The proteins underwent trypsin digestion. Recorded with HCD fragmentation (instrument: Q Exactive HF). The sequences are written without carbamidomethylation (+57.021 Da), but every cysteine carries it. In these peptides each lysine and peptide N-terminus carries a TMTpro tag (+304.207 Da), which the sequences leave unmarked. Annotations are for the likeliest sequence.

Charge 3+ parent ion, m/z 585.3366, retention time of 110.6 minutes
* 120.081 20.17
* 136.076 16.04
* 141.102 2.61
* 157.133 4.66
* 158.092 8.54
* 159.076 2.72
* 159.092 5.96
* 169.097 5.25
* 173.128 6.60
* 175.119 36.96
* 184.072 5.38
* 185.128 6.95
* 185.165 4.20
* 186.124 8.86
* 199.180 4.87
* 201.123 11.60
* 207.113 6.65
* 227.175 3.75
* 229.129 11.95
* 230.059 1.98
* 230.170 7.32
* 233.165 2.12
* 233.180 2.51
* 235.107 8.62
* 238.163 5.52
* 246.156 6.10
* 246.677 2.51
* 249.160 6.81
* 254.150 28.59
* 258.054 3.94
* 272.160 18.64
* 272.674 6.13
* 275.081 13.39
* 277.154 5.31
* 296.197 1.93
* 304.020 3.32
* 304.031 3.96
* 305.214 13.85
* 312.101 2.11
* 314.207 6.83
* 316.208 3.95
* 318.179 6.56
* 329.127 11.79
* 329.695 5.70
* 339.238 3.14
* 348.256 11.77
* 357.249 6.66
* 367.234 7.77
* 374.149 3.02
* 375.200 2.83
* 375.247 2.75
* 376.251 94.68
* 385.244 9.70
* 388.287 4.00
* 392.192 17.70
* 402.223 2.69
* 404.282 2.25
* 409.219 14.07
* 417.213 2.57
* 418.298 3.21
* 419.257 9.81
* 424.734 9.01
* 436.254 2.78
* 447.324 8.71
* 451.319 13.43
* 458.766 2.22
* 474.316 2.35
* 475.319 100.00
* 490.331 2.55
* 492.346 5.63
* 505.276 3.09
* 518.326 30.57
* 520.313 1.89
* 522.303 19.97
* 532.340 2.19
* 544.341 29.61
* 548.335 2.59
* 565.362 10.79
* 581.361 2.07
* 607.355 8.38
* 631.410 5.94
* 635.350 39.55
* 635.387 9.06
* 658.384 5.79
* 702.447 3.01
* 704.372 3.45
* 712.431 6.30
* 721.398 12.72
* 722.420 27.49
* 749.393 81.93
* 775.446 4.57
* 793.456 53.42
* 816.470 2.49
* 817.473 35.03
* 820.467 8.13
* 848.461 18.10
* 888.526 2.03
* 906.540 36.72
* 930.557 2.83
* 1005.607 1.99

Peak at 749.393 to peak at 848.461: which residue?
A gap of 99.068 fits valine (V), residue mass 99.068.

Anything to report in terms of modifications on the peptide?
Negative.

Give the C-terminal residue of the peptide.
Residue: arginine (R).

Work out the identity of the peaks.
m/z 175.119: y1
m/z 246.156: y2
m/z 409.219: y3
m/z 522.303: y4
m/z 635.387: y5
m/z 722.420: y6
m/z 793.456: y7
m/z 906.540: y8
m/z 1005.607: y9
m/z 376.251: b1
m/z 475.319: b2
m/z 635.350: b3
m/z 749.393: b4
m/z 848.461: b5
m/z 158.092: y1-NH3
m/z 229.129: y2-NH3
m/z 392.192: y3-NH3
m/z 505.276: y4-NH3
m/z 775.446: y7-H2O
m/z 888.526: y8-H2O
m/z 348.256: a1
m/z 447.324: a2
m/z 607.355: a3
m/z 721.398: a4
m/z 820.467: a5
m/z 157.133: int(IA-CO)
m/z 159.076: int(AS)
m/z 173.128: int(SL-CO)
m/z 185.128: int(IA)
m/z 199.180: int(LI-CO)
m/z 201.123: int(SL)
m/z 207.113: int(YA-CO)
m/z 227.175: int(LI)
m/z 235.107: int(YA)
m/z 249.160: int(IY-CO)
m/z 254.150: int(IAS-H2O)
m/z 272.160: int(IAS)
m/z 275.081: int(CN)
m/z 277.154: int(IY)
m/z 296.197: int(SLI-H2O)
m/z 314.207: int(SLI)
m/z 374.149: int(VCN)
m/z 385.244: int(IASL)
m/z 136.076: imm. Y
m/z 305.214: whole tag

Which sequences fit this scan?
1. AVCNVIASLIYAR (confidence 0.99)

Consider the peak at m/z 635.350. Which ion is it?
It is b3 at m/z 635.350: the first 3 residues (AVC), charge 1+.

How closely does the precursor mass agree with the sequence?
Computed m/z 585.3366, giving -0.1 ppm error.

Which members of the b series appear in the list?
b1, b2, b3, b4 and b5.

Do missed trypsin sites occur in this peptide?
The peptide contains none.